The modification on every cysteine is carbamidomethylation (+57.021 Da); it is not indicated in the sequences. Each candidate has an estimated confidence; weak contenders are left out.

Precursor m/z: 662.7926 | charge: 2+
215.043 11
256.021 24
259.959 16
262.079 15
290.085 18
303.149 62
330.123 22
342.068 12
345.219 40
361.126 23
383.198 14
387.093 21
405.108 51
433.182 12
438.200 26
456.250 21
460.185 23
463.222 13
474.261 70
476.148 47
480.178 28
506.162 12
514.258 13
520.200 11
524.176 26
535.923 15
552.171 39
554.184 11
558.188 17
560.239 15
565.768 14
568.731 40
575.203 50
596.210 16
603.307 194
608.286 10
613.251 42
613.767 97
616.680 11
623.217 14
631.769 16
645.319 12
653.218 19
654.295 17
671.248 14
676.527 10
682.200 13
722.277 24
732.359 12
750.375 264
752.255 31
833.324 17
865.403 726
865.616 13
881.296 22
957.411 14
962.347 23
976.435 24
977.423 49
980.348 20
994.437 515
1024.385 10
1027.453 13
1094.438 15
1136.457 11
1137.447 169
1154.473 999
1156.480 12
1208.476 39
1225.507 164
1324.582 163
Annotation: [(303.149, "a3"), (345.219, "y3"), (387.093, "int. CED-H2O"), (405.108, "int. CED"), (456.250, "y4-H2O"), (460.185, "b4"), (474.261, "y4"), (552.171, "int. CEDF"), (568.731, "y9-H2O(2+)"), (575.203, "b5"), (603.307, "y5"), (613.251, "y10(2+)"), (654.295, "precursor-NH3(2+)"), (722.277, "b6"), (732.359, "y6-H2O"), (750.375, "y6"), (833.324, "b7-H2O"), (865.403, "y7"), (962.347, "b8-H2O"), (976.435, "y8-H2O"), (977.423, "y8-NH3"), (980.348, "b8"), (994.437, "y8"), (1136.457, "y9-H2O"), (1137.447, "y9-NH3"), (1154.473, "y9"), (1208.476, "y10-NH3"), (1225.507, "y10"), (1324.582, "precursor")]
Peptide call: VACEDFEEAVR
Assignment confidence: confident, 99%
PTMs: only the fixed ones | Formula: C55H85N15O21S | Mass error: -4.4 ppm | Share of listed intensity explained: 83% | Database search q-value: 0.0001 | Species: Periconia digitata | Neutral mass: 1323.571 Da

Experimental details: The origin of the sample is Periconia digitata. Recorded for this sample: strain: Y3 (CNCM I-4278); material: mycelium. The enzyme used for digestion was trypsin. Mass spectrometer: timsTOF Pro.